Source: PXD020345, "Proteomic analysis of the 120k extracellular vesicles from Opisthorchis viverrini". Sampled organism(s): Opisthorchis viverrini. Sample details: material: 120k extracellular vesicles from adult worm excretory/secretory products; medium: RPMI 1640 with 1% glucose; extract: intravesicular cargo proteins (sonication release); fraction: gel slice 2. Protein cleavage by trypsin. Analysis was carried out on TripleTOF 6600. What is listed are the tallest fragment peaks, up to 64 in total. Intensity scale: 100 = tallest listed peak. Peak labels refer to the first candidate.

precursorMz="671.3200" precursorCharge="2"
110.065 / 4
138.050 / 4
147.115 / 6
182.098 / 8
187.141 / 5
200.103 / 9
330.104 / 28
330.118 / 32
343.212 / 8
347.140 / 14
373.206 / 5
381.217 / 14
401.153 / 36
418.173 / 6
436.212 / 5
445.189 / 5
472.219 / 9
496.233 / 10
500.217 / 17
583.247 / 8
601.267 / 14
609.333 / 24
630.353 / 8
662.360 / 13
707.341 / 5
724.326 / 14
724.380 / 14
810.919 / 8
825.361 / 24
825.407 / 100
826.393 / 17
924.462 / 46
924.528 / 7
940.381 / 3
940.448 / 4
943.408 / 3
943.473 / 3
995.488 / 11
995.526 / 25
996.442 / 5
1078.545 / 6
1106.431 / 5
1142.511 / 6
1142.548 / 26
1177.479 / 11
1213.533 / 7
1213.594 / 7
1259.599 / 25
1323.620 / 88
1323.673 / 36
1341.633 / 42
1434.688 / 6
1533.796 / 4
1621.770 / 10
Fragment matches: [(147.115, "y1"), (182.098, "b2-H2O"), (200.103, "b2"), (330.118, "b3-NH3"), (347.140, "b3"), (381.217, "y3"), (401.153, "b4-NH3"), (418.173, "b4"), (445.189, "internal TDID"), (496.233, "y4"), (500.217, "b5-NH3"), (601.267, "b6-NH3"), (609.333, "y5"), (707.341, "y6-NH3"), (724.326, "y6"), (825.407, "y7"), (924.462, "y8"), (943.408, "b9-H2O"), (995.488, "y9"), (1078.545, "y10-CH4SO"), (1142.548, "y10"), (1177.479, "b11-H2O"), (1213.594, "y11"), (1341.633, "precursor")]
ID: QAM(ox)AVTDIDYAK [confident, 99%]
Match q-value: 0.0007; Neutral mass: 1340.625 Da; Order not shown by the fragments: Y10-A11